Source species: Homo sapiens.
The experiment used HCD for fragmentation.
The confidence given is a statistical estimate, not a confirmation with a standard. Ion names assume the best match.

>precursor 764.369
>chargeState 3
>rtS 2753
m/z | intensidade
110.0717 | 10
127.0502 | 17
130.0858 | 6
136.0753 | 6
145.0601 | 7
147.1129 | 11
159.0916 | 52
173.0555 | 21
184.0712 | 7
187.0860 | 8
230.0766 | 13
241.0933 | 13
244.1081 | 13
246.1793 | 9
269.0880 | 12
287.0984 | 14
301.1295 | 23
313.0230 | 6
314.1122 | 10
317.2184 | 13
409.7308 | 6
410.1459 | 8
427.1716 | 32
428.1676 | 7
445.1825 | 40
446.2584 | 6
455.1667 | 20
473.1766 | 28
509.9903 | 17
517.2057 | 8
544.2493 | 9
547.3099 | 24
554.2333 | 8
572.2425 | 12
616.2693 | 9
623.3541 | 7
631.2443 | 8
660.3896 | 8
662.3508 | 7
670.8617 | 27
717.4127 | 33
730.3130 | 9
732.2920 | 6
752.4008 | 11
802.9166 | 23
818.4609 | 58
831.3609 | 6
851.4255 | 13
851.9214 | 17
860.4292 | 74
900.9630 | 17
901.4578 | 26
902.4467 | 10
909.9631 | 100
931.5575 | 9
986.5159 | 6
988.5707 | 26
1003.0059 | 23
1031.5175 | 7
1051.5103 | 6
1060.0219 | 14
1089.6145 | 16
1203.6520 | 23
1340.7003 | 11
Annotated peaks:
mz,ion
147.1129,y1 +K
246.1793,y2 +V
317.2184,y3 +A
446.2584,y4 +E
547.3099,y5 +T
660.3896,y6 +I
717.4127,y7 +G
818.4609,y8 +T
409.7308,y8++
931.5575,y9 +I
988.5707,y10 +G
1089.6145,y11 +T
1203.6520,y12 +N
1340.7003,y13 +H
670.8617,y13++
752.4008,y14++ +Y
802.9166,y15++ +T
860.4292,y16++ +D
909.9631,y17++ +V
1003.0059,y18++ +W
1031.5175,y19++ +G
1060.0219,y20++ +G
173.0555,b2 +GD
230.0766,b3 +G
287.0984,b4 +G
473.1766,b5 +W
572.2425,b6 +V
130.0858,y1-NH3
662.3508,y13-NH3++
851.4255,y16-H2O++
851.9214,y16-NH3++
900.9630,y17-H2O++
901.4578,y17-NH3++
1051.5103,y20-NH3++
269.0880,b4-H2O
455.1667,b5-H2O
554.2333,b6-H2O
145.0601,a2
445.1825,a5
544.2493,a6
244.1081,internal-GW
301.1295,internal-YH
517.2057,internal-DTYH
110.0717,imm H
136.0753,imm Y
159.0916,imm W
ID: GDGGWVDTYHNTGITGITEAVK - 0.99
PTMs: none | Explained intensity: 83% | Backbone bonds with an ion: 20 of 21 | Organism: Homo sapiens